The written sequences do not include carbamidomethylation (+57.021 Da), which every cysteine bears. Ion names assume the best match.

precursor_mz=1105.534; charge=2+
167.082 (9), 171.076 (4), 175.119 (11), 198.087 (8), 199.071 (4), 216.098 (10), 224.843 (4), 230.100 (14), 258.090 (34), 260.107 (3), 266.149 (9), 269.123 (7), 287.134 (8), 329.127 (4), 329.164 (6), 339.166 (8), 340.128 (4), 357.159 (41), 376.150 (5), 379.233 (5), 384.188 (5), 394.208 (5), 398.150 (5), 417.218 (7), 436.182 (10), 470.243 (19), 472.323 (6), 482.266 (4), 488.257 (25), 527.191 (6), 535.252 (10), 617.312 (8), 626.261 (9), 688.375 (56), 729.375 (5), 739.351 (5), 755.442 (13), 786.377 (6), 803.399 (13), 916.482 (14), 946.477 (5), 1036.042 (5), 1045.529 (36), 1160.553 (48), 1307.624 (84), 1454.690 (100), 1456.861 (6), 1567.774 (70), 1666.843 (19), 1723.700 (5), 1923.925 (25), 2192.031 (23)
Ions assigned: y1 at 175.119, b2-H2O at 198.087, b2-NH3 at 199.071, b2 at 216.098, int PC at 258.090, int CV at 260.107, b3-H2O at 269.123, b3 at 287.134, int APC at 329.127, int PCV at 357.159, b4 at 384.188, y3 at 417.218, y4-H2O at 470.243, y4 at 488.257, b5-NH3 at 527.191, int PCVLF at 617.312, b6-NH3 at 626.261, y6 at 688.375, b7-NH3 at 739.351, y7-NH3 at 786.377, y7 at 803.399, y8 at 916.482, y9 at 1045.529, y10 at 1160.553, y11 at 1307.624, y12 at 1454.690, y13 at 1567.774, y14 at 1666.843, y16 at 1923.925
Top hit: QSAPCVLFFDELDSIANQR, very strong, 99%
Bonds covered: 15 of 18
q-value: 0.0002
Neutral mass: 2209.053 Da
Residues the ladder does not order: Q1-S2, S14-I15, N17-Q18

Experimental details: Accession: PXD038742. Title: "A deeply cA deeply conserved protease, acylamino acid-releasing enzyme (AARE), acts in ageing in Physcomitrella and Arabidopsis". Sample details: organism: Physcomitrella patens. The protease here was trypsin. Measured on Q Exactive.